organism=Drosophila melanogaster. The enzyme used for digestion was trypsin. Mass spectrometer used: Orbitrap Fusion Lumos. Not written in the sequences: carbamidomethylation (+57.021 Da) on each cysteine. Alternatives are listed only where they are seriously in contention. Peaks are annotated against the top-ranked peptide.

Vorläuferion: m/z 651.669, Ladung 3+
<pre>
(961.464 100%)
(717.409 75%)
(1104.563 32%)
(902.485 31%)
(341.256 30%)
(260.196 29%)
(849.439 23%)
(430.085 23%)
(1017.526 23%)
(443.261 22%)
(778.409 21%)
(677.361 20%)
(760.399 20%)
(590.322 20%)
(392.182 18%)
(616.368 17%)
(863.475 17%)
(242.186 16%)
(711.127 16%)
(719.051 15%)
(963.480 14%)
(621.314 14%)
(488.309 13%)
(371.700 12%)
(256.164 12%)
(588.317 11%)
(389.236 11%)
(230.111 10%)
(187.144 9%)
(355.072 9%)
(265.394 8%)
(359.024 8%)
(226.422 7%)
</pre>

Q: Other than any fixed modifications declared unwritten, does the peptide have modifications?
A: No, nothing to report.

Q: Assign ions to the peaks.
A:
* 717.409 = y(6)
* 1104.563 = y(10)
* 902.485 = y(8)
* 260.196 = y(2)
* 849.439 = b(8)
* 1017.526 = y(9)
* 443.261 = b(4)
* 778.409 = b(7)
* 677.361 = b(6)
* 760.399 = b(7)-H2O
* 590.322 = b(5)
* 616.368 = y(5)
* 242.186 = y(2)-H2O
* 488.309 = y(4)
* 389.236 = y(3)
* 230.111 = int. QT

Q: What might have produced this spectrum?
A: KSQVFSTASDGQTQVEIK 0.99